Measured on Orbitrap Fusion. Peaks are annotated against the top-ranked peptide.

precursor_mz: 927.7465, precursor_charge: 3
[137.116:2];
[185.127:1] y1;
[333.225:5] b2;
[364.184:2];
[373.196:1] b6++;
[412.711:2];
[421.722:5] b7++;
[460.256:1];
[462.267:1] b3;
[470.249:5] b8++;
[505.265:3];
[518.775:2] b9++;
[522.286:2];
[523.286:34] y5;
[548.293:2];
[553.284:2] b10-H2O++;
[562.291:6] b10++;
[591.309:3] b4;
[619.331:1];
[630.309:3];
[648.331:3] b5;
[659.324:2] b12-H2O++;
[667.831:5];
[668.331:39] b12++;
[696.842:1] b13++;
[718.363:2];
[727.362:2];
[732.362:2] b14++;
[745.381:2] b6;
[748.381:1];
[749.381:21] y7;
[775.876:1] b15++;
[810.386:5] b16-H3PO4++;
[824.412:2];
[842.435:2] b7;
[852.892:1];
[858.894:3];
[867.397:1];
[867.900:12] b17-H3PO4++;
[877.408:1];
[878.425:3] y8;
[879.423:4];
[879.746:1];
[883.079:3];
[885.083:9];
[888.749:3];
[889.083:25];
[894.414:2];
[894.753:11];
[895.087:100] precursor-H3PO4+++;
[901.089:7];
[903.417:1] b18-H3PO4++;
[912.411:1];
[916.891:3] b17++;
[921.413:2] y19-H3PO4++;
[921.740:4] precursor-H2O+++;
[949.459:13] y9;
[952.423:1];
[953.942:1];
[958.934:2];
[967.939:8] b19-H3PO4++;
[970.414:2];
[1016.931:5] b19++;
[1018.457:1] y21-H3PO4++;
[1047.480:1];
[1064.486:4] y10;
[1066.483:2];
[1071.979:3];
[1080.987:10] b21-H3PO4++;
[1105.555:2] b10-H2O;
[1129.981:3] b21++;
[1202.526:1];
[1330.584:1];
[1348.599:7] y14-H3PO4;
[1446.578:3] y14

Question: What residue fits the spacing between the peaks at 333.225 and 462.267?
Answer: Gap of 129.042 observed, consistent with residue mass 129.043 for glutamate (E).

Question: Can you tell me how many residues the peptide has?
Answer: Peptide length = 26 residues.

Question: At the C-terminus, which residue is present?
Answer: Arginine, written R.

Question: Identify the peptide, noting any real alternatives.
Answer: R[+10.0083]R[+10.0083]EEGPPPPSPDGASS[+79.9663]DAEPEPPSGR[+10.0083] (85%) or R[+10.0083]R[+10.0083]EEGPPPPSPDGAS[+79.9663]SDAEPEPPSGR[+10.0083] (10%)

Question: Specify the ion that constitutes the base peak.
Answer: m/z 895.087 is precursor-H3PO4+++: the whole peptide after loss of phosphoric acid.

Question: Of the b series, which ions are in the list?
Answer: b2, b3, b4, b5, b6, b7, b8, b9, b10, b12, b13, b14, b15, b17, b19 and b21.

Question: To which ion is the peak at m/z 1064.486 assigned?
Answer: The peak at m/z 1064.486 comes from y10, that is, the last 10 residues (DAEPEPPSGR), charge 1+.

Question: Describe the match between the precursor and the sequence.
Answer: The deviation from the calculated m/z of 927.7467 is -0.2 ppm.